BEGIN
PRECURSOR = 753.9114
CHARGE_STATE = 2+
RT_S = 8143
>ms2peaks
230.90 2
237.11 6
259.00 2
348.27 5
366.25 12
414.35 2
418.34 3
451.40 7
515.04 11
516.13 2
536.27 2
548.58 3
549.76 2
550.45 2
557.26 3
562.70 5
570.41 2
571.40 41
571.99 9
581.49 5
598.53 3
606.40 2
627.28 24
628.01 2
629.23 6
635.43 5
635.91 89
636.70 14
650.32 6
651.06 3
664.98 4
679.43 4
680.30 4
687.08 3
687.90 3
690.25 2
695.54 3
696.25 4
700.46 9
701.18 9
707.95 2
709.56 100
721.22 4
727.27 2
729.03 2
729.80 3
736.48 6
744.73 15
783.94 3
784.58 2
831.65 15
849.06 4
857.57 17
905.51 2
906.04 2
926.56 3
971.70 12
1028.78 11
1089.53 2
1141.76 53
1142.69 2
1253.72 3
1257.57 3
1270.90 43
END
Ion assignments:
ion	m/z
y(2)	237.11
y(3)-18	348.27
y(3)	366.25
b(1)	418.34
y(5)	536.27
b(2)	581.49
y(6)	650.32
b(3)	744.73
b(4)	857.57
y(8)	926.56
b(5)	971.70
b(6)	1028.78
y(9)	1089.53
b(7)	1141.76
b(7) iso1	1142.69
b(8)-17	1253.72
b(8)	1270.90
Candidate: (+304.21)-LYYLNGIEFA
Probability correct: 99%
Mods: a TMTpro tag on the N-terminus; Chemical formula: C67[13C]7H108N12[15N]2O19; Monoisotopic mass: 1505.8091 Da; Matched intensity: 32%; Protein: Prenylcysteine oxidase 1 (Pcyox1, Q9CQF9); Location: 454-463; Species: Mus musculus; Observed mass: 1505.808 Da; Peptide ends: one end was not made by the enzyme

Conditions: Sample: Mus musculus. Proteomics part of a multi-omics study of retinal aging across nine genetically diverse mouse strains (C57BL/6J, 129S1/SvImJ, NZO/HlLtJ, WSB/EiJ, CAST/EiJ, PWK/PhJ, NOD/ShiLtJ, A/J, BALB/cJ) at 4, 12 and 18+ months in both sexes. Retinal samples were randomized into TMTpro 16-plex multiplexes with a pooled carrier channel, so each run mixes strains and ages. For digestion, trypsin was used. Acquisition: CID on Orbitrap Eclipse. Fragment tolerance: 0.5 m/z.